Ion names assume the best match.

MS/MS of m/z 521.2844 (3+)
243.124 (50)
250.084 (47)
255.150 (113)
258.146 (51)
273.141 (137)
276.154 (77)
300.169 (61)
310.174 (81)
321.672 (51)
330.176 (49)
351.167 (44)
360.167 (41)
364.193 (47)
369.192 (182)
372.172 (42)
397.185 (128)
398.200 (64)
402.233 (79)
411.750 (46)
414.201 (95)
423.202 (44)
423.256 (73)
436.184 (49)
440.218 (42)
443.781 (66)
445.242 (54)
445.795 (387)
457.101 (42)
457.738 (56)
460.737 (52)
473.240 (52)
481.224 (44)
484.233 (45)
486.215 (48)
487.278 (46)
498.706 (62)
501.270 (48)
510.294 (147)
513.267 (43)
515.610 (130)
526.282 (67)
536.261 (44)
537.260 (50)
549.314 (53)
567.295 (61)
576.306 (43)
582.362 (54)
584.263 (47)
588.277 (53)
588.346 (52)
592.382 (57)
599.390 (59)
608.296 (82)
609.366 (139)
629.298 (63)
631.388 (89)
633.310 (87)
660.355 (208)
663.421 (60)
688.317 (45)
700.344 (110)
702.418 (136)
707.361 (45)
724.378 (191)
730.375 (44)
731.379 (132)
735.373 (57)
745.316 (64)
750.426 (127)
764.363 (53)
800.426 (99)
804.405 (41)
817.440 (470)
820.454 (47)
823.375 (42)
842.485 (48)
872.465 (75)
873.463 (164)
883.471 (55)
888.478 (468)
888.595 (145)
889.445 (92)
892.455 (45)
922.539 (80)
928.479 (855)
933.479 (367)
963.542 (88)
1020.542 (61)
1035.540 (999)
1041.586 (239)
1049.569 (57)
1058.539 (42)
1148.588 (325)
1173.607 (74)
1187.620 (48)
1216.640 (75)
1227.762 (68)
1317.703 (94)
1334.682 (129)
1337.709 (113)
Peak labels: 276.154 is y2, 631.388 is y5, 702.418 is y6, 817.440 is y7, 888.478 is y8, 1035.540 is y9, 1173.607 is b10, 258.146 is y2-H2O, 800.426 is y7-NH3, 1317.703 is y11-NH3, 397.185 is b3-NH3, 515.610 is prec-NH3^3+
Best match: LNWLFADANKIEK (prob. 99%)
Chemical formula: C73H112N18O20 | Calculated mass: 1560.8300 Da | Precursor error: +0.9 ppm | Bond coverage: 7 of 12 | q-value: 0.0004 | Order taken from the database: L1-L4, N9-K10, E12-K13

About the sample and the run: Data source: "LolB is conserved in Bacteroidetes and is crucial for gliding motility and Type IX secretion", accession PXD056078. Taxon: Flavobacterium johnsoniae. The digestion used trypsin. Measurements were performed with timsTOF Pro as the instrument.